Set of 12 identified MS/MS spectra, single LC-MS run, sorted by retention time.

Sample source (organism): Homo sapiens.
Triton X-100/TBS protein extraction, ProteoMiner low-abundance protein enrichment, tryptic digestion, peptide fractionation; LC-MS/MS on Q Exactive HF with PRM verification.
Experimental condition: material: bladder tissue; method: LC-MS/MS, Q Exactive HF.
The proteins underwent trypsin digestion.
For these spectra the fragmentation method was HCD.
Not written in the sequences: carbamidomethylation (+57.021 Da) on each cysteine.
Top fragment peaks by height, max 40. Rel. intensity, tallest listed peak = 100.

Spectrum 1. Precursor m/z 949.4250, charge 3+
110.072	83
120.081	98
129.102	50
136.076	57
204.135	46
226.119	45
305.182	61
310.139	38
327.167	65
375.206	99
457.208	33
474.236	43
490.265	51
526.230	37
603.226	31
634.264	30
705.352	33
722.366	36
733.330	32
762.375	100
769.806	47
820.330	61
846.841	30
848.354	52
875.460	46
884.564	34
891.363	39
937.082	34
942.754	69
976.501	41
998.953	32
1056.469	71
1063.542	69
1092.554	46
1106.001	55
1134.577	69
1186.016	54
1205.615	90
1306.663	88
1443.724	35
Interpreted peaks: 110.072: imm. H, 120.081: imm. F, 129.102: y1-H2O, 136.076: imm. Y, 204.135: y2, 305.182: y3, 490.265: y5, 705.352: y7, 722.366: y15++, 762.375: y8, 875.460: y9, 976.501: y10, 998.953: y19++, 1056.469: y20++, 1063.542: y11, 1106.001: y21++, 1134.577: y12, 1186.016: y22++, 1205.615: y13, 1306.663: y14, 1443.724: y15
Suggested sequence: [Acetyl]-QGTFCVDCETYHTAASTLGSQGQTGK
Chance of being right: 90%
Modifications: acetylation on the N-terminus; Chemical formula: C117H180N34O45S2; Measured neutral mass: 2845.253 Da

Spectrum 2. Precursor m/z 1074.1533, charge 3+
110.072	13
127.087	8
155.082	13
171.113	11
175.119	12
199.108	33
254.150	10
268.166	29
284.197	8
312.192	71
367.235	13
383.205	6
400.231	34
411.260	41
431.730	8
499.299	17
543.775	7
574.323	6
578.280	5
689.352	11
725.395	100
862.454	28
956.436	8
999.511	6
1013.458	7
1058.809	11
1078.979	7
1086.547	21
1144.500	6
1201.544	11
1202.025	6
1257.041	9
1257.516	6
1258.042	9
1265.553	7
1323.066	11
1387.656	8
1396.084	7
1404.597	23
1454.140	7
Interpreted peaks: 110.072: imm. H, 171.113: GL internal, 175.119: y1, 383.205: y3-NH3, 400.231: y3, 431.730: y7++, 499.299: y4, 543.775: y9++, 725.395: y6, 862.454: y7, 956.436: y15++, 999.511: y8, 1013.458: y16++, 1078.979: y17++, 1086.547: y9, 1144.500: y18++, 1257.041: y20-NH3++, 1265.553: y20++, 1323.066: y21++, 1387.656: y11, 1396.084: y22-NH3++, 1404.597: y22++, 1454.140: y23++
Suggested sequence: [Acetyl]-TGLVYDQNMMNHCNLWDSHHPEVPQR
Chance of being right: 90%
Modifications: acetylation on the N-terminus; Chemical formula: C137H202N42O43S3; Measured neutral mass: 3219.438 Da

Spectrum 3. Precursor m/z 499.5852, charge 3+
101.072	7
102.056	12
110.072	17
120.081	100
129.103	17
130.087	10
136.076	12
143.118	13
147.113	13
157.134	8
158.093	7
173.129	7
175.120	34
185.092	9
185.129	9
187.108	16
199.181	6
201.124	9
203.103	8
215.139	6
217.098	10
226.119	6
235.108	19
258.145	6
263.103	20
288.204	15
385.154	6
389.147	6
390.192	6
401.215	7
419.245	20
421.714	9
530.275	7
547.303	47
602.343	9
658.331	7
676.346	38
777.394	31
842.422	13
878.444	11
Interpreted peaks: 101.072: imm. Q, 102.056: imm. E, 120.081: imm. F, 158.093: y1-NH3, 175.120: y1, 185.092: TT-H2O internal, 187.108: VS internal, 203.103: TT internal, 215.139: LT internal, 235.108: a2, 258.145: SGL internal, 263.103: b2, 288.204: y2, 419.245: y3, 530.275: y4-NH3, 547.303: y4, 658.331: y5-H2O, 676.346: y5, 777.394: y6, 878.444: y7
Suggested sequence: FDVSGLTTEQMLR
Chance of being right: 99%
Modifications: none; Chemical formula: C64H105N17O22S; Measured neutral mass: 1495.734 Da

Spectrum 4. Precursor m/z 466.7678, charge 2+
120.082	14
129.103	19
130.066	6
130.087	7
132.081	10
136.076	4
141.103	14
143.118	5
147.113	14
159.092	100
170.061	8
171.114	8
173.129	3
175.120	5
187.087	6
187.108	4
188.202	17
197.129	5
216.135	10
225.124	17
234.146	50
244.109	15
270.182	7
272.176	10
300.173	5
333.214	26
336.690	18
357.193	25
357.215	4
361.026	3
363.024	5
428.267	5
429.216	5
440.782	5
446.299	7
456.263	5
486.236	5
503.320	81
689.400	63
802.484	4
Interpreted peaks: 129.103: y1-H2O, 130.087: y1-NH3, 143.118: GL-CO internal, 147.113: y1, 159.092: imm. W, 171.114: GL internal, 187.108: VS internal, 216.135: a2, 234.146: y2, 244.109: WG internal, 270.182: GLV internal, 272.176: LW-CO internal, 300.173: LW internal, 333.214: y3, 336.690: y6-NH3++, 357.193: LWG internal, 357.215: GLVS internal, 446.299: y4, 456.263: WGLV internal, 503.320: y5, 689.400: y6, 802.484: y7
Suggested sequence: [Carbamyl]-SLWGLVSK
Chance of being right: 90%
Modifications: carbamylation on the N-terminus; Chemical formula: C43H69N11O12; Measured neutral mass: 931.521 Da

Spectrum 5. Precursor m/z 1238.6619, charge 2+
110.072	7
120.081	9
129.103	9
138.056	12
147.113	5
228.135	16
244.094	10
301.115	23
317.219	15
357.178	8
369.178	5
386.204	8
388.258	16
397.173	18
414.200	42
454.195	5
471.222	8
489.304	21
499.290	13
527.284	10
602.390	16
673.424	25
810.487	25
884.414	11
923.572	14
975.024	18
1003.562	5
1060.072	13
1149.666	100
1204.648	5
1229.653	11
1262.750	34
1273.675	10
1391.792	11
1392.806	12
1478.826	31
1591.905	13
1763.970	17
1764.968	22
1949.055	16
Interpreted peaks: 110.072: imm. H, 129.103: y1-H2O, 147.113: y1, 228.135: b2, 244.094: NE internal, 301.115: NEG internal, 317.219: y3, 357.178: b3, 386.204: a4, 388.258: y4, 397.173: b4-NH3, 414.200: b4, 489.304: y5, 499.290: a5, 527.284: b5, 602.390: y6, 673.424: y7, 810.487: y8, 884.414: b9, 923.572: y9, 975.024: y19++, 1060.072: y21++, 1149.666: y11, 1229.653: precursor-NH3++, 1262.750: y12, 1391.792: y13, 1392.806: y13 M+1, 1478.826: y14, 1591.905: y15, 1763.970: y17, 1764.968: y17 M+1, 1949.055: y19
Suggested sequence: INEGIGQGDLSELPELHALTAGLK isolated at M+1
Chance of being right: 90%
Modifications: none; Chemical formula: C108H179N29O37; Measured neutral mass: 2475.309 Da (M+1 peak)

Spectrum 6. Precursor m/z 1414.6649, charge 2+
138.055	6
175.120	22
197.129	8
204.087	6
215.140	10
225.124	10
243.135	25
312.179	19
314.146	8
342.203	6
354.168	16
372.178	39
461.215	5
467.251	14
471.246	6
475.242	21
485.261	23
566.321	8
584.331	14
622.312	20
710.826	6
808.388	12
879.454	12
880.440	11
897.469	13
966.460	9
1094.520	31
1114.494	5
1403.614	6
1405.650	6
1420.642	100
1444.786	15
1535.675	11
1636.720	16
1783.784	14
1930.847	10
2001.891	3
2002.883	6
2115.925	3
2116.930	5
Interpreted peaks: 175.120: y1, 215.140: a2, 225.124: b2-H2O, 243.135: b2, 312.179: y2, 314.146: QNA internal, 342.203: ELV internal, 354.168: b3-H2O, 372.178: b3, 461.215: QNAF internal, 467.251: b4-H2O, 475.242: y3, 485.261: b4, 566.321: b5-H2O, 584.331: b5, 622.312: y4, 710.826: y11++, 808.388: y5, 879.454: b8-H2O, 880.440: b8-NH3, 897.469: b8, 966.460: y7, 1094.520: y8, 1403.614: y11-NH3, 1405.650: precursor-NH3++, 1420.642: y11, 1535.675: y12, 1636.720: y13, 1783.784: y14, 1930.847: y15, 2001.891: y16, 2002.883: y16 M+1, 2115.925: y17, 2116.930: y17 M+1
Suggested sequence: ELELVQNAFFTDPNDQSAWFYHR isolated at M+1
Chance of being right: 90%
Modifications: none; Chemical formula: C130H179N33O39; Measured neutral mass: 2827.315 Da (M+1 peak)

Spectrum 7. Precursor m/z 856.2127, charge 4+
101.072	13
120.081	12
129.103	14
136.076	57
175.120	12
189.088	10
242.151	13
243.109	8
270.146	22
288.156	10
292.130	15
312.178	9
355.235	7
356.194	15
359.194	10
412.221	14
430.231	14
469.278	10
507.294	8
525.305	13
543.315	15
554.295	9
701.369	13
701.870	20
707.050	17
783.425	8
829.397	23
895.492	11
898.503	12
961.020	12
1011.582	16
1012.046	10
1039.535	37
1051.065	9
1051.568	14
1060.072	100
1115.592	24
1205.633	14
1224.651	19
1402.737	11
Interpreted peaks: 101.072: imm. Q, 136.076: imm. Y, 175.120: y1, 189.088: b2, 242.151: LQ internal, 243.109: QN internal, 270.146: b3-H2O, 288.156: b3, 292.130: YQ internal, 312.178: y2, 355.235: LLQ internal, 356.194: LQN internal, 359.194: b4, 412.221: b5-H2O, 430.231: b5, 469.278: LLQN internal, 525.305: b6-H2O, 543.315: b6, 554.295: PTGGQL internal, 707.050: y19+++, 783.425: y13++, 829.397: y6, 895.492: y15-NH3++, 898.503: b9, 961.020: y17++, 1011.582: b10, 1039.535: y8, 1051.065: y19-H2O++, 1051.568: y19-H2O++ M+1, 1060.072: y19++, 1115.592: y20-NH3++, 1205.633: y21++, 1224.651: y10
Suggested sequence: STVAALLQNLYQPTGGQLLLDGKPLPQYEHR isolated at M+1
Chance of being right: 90%
Modifications: none; Chemical formula: C154H246N42O46; Measured neutral mass: 3420.822 Da (M+1 peak)

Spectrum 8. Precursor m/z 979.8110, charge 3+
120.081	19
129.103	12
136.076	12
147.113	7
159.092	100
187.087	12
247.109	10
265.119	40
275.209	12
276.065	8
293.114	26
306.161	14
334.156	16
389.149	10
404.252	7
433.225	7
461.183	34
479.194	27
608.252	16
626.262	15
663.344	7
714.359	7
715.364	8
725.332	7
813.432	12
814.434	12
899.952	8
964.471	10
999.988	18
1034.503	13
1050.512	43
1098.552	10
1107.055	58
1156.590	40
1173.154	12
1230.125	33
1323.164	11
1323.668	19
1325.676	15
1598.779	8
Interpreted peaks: 120.081: imm. F, 129.103: y1-H2O, 136.076: imm. Y, 147.113: y1, 159.092: imm. W, 265.119: a2, 275.209: y2, 293.114: b2, 306.161: WF-CO internal, 334.156: WF internal, 404.252: y3, 433.225: WFV internal, 461.183: b3-H2O, 479.194: b3, 608.252: b4-H2O, 626.262: b4, 725.332: b5, 899.952: y14++, 964.471: y15++, 999.988: y16++, 1034.503: y8, 1050.512: y17++, 1098.552: y18-NH3++, 1107.055: y18++, 1156.590: y19++, 1230.125: y20++, 1323.164: y21++, 1323.668: y21++ M+1, 1598.779: y12
Suggested sequence: EYWFVLTAESLSWYKDEEEKEKK
Chance of being right: 99%
Modifications: none; Chemical formula: C137H197N29O43; Measured neutral mass: 2936.411 Da

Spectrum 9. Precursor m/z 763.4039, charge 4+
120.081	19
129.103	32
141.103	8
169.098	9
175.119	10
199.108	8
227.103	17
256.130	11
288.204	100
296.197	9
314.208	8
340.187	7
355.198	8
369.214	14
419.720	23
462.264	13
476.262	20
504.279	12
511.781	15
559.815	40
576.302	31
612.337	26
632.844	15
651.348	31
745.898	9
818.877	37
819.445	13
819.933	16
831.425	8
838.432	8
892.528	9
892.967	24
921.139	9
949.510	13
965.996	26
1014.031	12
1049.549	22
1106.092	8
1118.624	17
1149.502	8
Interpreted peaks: 120.081: imm. F, 175.119: y1, 199.108: PE-CO internal, 227.103: PE internal, 288.204: y2, 340.187: PEI internal, 355.198: PEK internal, 504.279: y4, 559.815: y9++, 651.348: y5, 745.898: y12++, 892.528: y7, 892.967: y14++, 949.510: y15++, 1014.031: y16++, 1049.549: y17++, 1106.092: y18++, 1118.624: y9
Suggested sequence: [Acetyl]-AGSLKDPEIAELFFKEDPEKLFTDLR
Chance of being right: 90%
Modifications: acetylation on the N-terminus; Chemical formula: C140H216N32O44; Measured neutral mass: 3049.586 Da

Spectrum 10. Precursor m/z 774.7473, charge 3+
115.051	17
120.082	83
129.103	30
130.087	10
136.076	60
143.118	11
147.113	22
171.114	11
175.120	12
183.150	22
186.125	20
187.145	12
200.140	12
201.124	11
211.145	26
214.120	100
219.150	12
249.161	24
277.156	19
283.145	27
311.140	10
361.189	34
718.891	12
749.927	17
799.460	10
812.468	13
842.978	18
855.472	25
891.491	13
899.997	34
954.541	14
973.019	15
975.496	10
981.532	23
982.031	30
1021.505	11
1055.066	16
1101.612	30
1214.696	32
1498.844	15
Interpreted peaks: 115.051: b1, 120.082: imm. F, 129.103: y1-H2O, 130.087: y1-NH3, 136.076: imm. Y, 143.118: GI-CO internal, 147.113: y1, 171.114: GI internal, 186.125: a2, 214.120: b2, 283.145: FY-CO internal, 311.140: FY internal, 361.189: b3, 749.927: y13++, 799.460: y14++, 842.978: y15++, 855.472: y7, 891.491: y16-NH3++, 899.997: y16++, 954.541: y8, 973.019: y17-NH3++, 981.532: y17++, 982.031: y17++ M+1, 1055.066: y18++, 1101.612: y9, 1214.696: y10, 1498.844: y13
Suggested sequence: [Carbamyl]-AVFYNSVNGIIFVHDLTNKK
Chance of being right: 99%
Modifications: carbamylation on the N-terminus; Chemical formula: C107H164N28O30; Measured neutral mass: 2321.220 Da

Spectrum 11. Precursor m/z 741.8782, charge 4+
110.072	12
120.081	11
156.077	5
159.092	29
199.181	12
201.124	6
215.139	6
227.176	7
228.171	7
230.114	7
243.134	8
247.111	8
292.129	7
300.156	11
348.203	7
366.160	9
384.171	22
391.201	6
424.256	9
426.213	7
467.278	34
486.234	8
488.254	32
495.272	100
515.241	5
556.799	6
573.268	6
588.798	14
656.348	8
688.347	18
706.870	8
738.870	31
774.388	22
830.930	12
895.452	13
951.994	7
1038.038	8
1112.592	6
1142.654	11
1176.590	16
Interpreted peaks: 110.072: imm. H, 120.081: imm. F, 159.092: imm. W, 215.139: IT internal, 230.114: ATG internal, 243.134: IE internal, 292.129: SFG internal, 300.156: b3, 391.201: y3, 424.256: y4-CH4SO, 486.234: b4, 488.254: y4, 556.799: y9-CH4SO++, 573.268: b5, 588.798: y9++, 656.348: y12-CH4SO++, 688.347: y12++, 706.870: y13-CH4SO++, 738.870: y13++, 774.388: y14++, 830.930: y15++, 895.452: y16++, 951.994: y17++, 1038.038: y19++, 1112.592: y9-CH4SO, 1176.590: y9
Suggested sequence: ADIWSFGITAIELATGAAPYHKYPPM[Oxidation]K
Chance of being right: 99%
Modifications: oxidation on M26; Chemical formula: C139H206N32O38S; Measured neutral mass: 2963.484 Da

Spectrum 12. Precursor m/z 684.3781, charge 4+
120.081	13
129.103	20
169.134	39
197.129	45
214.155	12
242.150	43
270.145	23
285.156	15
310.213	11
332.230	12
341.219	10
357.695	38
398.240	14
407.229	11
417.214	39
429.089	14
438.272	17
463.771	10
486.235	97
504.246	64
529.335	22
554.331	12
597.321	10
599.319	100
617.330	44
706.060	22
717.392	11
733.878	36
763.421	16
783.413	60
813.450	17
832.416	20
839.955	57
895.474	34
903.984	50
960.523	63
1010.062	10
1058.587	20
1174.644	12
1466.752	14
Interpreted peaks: 120.081: imm. F, 129.103: y1-H2O, 310.213: IPV internal, 332.230: y3, 341.219: VIQ internal, 438.272: PVIQ internal, 706.060: y18+++, 717.392: y6, 733.878: y12++, 783.413: y13++, 832.416: y7, 839.955: y14++, 895.474: y15-NH3++, 903.984: y15++, 1010.062: y17++, 1058.587: y18++, 1174.644: y10, 1466.752: y12
Suggested sequence: [Acetyl]-TGAFSIPVIQIVYETLKDQQEGKK
Chance of being right: 90%
Modifications: acetylation on the N-terminus; Chemical formula: C124H200N30O39; Measured neutral mass: 2733.483 Da